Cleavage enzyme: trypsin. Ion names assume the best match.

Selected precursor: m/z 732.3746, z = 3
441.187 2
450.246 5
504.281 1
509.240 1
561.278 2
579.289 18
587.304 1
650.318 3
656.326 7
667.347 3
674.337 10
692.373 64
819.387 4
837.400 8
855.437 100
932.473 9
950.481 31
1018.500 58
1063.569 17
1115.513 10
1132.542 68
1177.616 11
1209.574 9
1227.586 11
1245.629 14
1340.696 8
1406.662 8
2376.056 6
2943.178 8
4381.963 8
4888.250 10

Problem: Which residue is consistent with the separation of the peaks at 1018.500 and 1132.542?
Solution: For a gap of 114.042, the match is asparagine (N), with residue mass 114.043.

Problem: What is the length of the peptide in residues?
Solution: The peptide has 17 residues.

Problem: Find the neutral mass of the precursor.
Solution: Using (m/z − 1.00728) × 3, the mass is 2194.102 Da.

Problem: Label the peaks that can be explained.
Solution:
- y3, 450.246
- y4, 579.289
- y5, 692.373
- y6, 855.437
- y7, 1018.500
- y8, 1132.542
- y9, 1245.629
- b6, 674.337
- b7, 837.400
- b8, 950.481
- b9, 1063.569
- b10, 1177.616
- y4-H2O, 561.278
- y8-NH3, 1115.513
- b6-H2O, 656.326
- b7-H2O, 819.387
- b8-H2O, 932.473
- YLLN internal, 504.281

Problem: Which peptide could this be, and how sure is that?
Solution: SKDETIYLLNYYLEQFR (prob. 99%)

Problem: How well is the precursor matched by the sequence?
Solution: The theoretical value, m/z 732.3722, yields a relative error of +3.3 ppm.

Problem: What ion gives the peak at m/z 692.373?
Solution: The peak at m/z 692.373 is y5: the last 5 residues (LEQFR), charge 1+.

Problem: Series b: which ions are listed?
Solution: b6, b7, b8, b9 and b10.